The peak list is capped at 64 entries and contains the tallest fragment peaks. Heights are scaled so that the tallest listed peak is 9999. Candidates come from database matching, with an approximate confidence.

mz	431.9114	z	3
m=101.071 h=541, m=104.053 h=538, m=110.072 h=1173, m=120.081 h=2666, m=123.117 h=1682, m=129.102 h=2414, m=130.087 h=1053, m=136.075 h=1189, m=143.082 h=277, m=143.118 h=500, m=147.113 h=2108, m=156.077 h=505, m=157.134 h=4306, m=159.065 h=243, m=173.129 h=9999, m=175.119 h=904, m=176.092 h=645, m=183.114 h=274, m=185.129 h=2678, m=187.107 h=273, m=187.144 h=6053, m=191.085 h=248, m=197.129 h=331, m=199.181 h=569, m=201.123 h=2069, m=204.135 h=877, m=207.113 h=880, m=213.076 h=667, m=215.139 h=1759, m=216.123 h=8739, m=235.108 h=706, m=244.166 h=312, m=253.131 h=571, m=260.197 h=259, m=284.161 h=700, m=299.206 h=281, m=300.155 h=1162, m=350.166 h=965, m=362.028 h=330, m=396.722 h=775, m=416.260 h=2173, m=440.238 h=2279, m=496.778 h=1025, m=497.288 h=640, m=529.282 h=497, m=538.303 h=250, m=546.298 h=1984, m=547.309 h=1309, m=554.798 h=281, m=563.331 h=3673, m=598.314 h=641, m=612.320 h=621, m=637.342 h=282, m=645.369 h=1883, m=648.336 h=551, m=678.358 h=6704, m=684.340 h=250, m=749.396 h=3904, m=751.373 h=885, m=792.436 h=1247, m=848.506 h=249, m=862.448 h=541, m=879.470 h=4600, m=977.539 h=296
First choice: SLTLSFVNERK, 0.99
Modifications: none | Monoisotopic mass: 1292.7089 Da | Intensity explained: 38% | Backbone bonds with an ion: 7 of 10 | Source protein: Leucine zipper protein 1 (Luzp1, Q8R4U7) | Protein positions: 188-198 | Measured neutral mass: 1292.712 Da | Residues the ladder does not order: S1-L2, N8-R10
Interpreted peaks:
  120.081 imm. F
  129.102 y1-H2O
  130.087 y1-NH3
  147.113 y1
  173.129 a2
  183.114 b2-H2O
  201.123 b2
  284.161 b3-H2O
  396.722 y6^2
  440.238 y7^2
  496.778 y8^2
  538.303 y9-H2O^2
  546.298 y4
  547.309 y9^2
  645.369 y5
  792.436 y6
  862.448 y7-NH3
  879.470 y7

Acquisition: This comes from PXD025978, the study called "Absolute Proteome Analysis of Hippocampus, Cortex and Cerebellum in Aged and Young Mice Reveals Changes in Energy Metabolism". The sample was taken from Mus musculus. The sample: strain: C57BL/10J; extract: SDS lysate, MED FASP LysC and trypsin digest. The peptides result from digestion with trypsin. Acquired on Q Exactive HF with HCD.